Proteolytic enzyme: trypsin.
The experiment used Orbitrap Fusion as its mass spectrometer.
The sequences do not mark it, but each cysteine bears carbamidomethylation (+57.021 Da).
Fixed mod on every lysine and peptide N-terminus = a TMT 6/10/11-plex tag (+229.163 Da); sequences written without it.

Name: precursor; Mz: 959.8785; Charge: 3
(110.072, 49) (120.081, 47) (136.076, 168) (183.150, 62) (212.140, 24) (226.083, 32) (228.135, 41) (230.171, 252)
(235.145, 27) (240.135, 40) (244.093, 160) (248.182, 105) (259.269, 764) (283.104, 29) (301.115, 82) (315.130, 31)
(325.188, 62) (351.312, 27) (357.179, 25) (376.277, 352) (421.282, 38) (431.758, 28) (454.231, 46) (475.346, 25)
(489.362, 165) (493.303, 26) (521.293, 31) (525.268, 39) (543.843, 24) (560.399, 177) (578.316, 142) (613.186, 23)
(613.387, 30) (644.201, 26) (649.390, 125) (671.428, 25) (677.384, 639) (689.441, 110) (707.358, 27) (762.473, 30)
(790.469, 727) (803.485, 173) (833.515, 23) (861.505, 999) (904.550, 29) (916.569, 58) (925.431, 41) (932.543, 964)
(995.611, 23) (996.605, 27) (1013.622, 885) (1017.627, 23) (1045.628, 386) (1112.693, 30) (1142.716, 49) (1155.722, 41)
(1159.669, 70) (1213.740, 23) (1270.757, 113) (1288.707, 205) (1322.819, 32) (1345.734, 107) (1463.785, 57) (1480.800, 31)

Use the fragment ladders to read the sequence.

Precursor m/z 959.8785, charge 3+, neutral mass 2876.614 Da.

y-ion ladder, read starting at the C-terminus, from H2O plus a proton (19.018):
y1 376.277: +357.259 = K(+229.16)
y2 489.362: +113.085 = L/I
y3 560.399: +71.037 = A
y4 689.441: +129.042 = E
y5 803.485: +114.044 = N
y6 916.569: +113.084 = L/I
y7 1013.622: +97.053 = P
y8 1112.693: +99.071 = V
y9 1213.740: +101.047 = T
y10 1270.757: +57.017 = G
From: last y ion; to: whole peptide (MH+); difference: 1606.86 = a stretch of undetermined residues

The b-ion series, read from the N-terminus, with a start of 1.007 (one proton):
b(n) 521.293: +520.286 = a gap (could be Q + Y, after taking off the terminal +229.16, in either order)
b(n) 578.316: +57.023 = G
b(n) 677.384: +99.068 = V
b(n) 790.469: +113.085 = L/I
b(n) 861.505: +71.036 = A
b(n) 932.543: +71.038 = A
b(n) 1045.628: +113.085 = L/I
b(n) 1159.669: +114.041 = N
b(n) 1288.707: +129.038 = E
b(n) 1345.734: +57.027 = G

b 1345.734 plus y 1270.757 differs from the neutral mass plus two protons by 262.14 = a gap (could be V + Y, in either order)

Combined: [gap 520.286]GVLAALNEG[gap 262.14]GTVPLNEALK. These steps give only the mass of each gap. Mass does not tell L from I, so L stands for either.

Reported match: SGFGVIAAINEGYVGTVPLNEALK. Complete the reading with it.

[TMT6plex]-SGF weighs 520.285, for the gap of 520.286.
YV weighs 262.132, for the gap of 262.14.
Total: 2876.605 Da calculated, 2876.614 Da from the precursor.

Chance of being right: 99%
Annotated peaks: y1 376.28; y2 489.36; y3 560.40; y4 689.44; y5 803.49; y6 916.57; y7 1013.62; y8 1112.69; y9 1213.74; y10 1270.76; b3 521.29; b4 578.32; b5 677.38; b6 790.47; b7 861.51; b8 932.54; b9 1045.63; b10 1159.67; b11 1288.71; b12 1345.73; y4-H2O 671.43; y7-H2O 995.61; y7-NH3 996.61; a3 493.30; a5 649.39; a6 762.47; a7 833.52; a8 904.55; a9 1017.63; int. NE-H2O 226.08; int. IN 228.14; int. NE 244.09; int. NEG-H2O 283.10; int. NEG 301.12; int. NEA 315.13; int. PLN 325.19; int. INE 357.18; int. PLNE 454.23; int. PLNEA 525.27; imm F 120.08; imm Y 136.08; tag ion 230.17